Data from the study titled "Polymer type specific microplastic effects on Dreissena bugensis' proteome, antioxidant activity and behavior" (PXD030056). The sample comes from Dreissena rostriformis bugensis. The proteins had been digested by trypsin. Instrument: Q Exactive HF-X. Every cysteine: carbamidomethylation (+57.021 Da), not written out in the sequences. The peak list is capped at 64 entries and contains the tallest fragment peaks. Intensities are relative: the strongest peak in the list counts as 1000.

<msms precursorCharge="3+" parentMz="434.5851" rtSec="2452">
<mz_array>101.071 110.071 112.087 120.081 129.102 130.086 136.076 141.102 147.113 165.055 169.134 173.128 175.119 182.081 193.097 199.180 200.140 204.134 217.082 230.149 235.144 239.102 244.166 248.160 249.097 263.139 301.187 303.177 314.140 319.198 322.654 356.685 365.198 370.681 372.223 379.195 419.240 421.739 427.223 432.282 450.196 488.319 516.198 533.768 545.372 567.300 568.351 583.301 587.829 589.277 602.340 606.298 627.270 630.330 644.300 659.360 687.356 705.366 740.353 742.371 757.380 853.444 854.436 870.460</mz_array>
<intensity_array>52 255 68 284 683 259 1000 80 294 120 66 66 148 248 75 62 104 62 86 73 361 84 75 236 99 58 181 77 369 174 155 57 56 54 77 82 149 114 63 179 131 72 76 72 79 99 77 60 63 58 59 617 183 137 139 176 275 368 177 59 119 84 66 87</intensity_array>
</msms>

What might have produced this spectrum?
KERDDIILATK - 0.99

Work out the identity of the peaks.
112.087 imm. R-NH3; 129.102 y1-H2O; 130.086 y1-NH3; 147.113 y1; 230.149 a2; 248.160 y2; 301.187 y3-H2O; 314.140 b5-NH3 2+; 319.198 y3; 322.654 b5 2+; 370.681 b6-NH3 2+; 379.195 b6 2+; 427.223 b7-NH3 2+; 432.282 y4; 627.270 b5-NH3; 644.300 b5; 740.353 b6-NH3; 757.380 b6; 853.444 b7-NH3; 870.460 b7

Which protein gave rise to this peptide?
NADP-dependent oxidoreductase domain-containing protein (DPMN_070776, A0A9D4BVX2, Dreissena polymorpha), residues 87 to 97.

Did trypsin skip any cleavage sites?
2, C-terminal to K1 and R3.

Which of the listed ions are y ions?
y1, y2, y3 and y4.